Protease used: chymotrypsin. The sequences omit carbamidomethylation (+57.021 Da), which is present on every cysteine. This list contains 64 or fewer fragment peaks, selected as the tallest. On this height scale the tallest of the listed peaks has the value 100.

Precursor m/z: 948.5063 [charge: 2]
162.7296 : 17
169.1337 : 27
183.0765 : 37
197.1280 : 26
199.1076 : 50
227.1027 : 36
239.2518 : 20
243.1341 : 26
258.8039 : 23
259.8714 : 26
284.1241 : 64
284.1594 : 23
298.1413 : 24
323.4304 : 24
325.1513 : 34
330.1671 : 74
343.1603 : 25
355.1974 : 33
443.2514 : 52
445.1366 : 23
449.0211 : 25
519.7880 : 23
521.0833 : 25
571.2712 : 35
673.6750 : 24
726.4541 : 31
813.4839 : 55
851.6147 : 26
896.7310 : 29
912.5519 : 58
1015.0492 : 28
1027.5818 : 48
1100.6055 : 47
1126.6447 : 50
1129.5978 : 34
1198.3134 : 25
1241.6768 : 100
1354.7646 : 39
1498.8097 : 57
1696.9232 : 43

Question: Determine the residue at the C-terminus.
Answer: Residue: leucine or isoleucine (L/I).

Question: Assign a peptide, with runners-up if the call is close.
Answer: AQPTGSIDVDVSPVLREL
How sure: very strong, 99%

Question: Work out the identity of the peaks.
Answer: b2-NH3 = 183.0765 | y2-H2O = 243.1341 | VSP internal = 284.1594 | PTGS internal = 343.1603 | PTGSID internal = 571.2712 | y6 = 726.4541 | y7 = 813.4839 | y8 = 912.5519 | y9 = 1027.5818 | y10 = 1126.6447 | y11 = 1241.6768 | y12 = 1354.7646 | y14 = 1498.8097 | y16 = 1696.9232

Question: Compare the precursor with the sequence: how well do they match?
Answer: Taking 948.5073 as the calculated m/z, the error equals -1.0 ppm.